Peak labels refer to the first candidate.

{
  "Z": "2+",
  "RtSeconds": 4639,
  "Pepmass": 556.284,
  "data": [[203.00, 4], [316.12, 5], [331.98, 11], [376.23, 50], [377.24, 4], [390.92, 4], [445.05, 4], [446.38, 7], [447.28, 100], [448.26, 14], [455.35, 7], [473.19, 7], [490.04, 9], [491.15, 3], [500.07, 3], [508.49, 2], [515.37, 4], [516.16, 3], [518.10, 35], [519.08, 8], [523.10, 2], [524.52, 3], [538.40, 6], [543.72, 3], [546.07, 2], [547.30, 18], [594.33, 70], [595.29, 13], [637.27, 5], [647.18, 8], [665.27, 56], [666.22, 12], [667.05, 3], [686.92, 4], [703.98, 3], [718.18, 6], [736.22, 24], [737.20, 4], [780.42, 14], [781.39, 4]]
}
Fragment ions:
  376.23 y1
  447.28 y2
  594.33 y3
  780.42 y4
  455.35 y5++
  203.00 b2
  331.98 b3
  518.10 b4
  665.27 b5
  736.22 b6
  500.07 b4-H2O
  647.18 b5-H2O
  718.18 b6-H2O
  637.27 a5
  547.30 p-H2O++
  377.24 y1 M+1
  448.26 y2 M+1
  519.08 b4 M+1
  595.29 y3 M+1
  666.22 b5 M+1
  737.20 b6 M+1
  781.39 y4 M+1
Possible identities:
- SDEWFAK[TMT6plex] (99%)
Modifications: a TMT 6/10/11-plex tag on K7
Molecular formula: C49[13C]4H75N10[15N]O15
Intensity explained: 87%
Protein: Glyoxalase domain-containing protein 4 (GLOD4, Q9HC38)
Protein's organism: Homo sapiens
Neutral mass: 1110.553 Da

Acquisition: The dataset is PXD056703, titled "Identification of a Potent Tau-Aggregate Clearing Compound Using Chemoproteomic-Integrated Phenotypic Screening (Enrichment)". The sample was prepared from Homo sapiens. Sample conditions: strain: SH-SY5Y; material: cell lysate; extract: streptavidin enrichment of probe-labelled proteins. The peptides result from digestion with trypsin. Fragment spectra were generated by CID and measured on Orbitrap Fusion Lumos. Fragment m/z values are accurate only to about 0.5.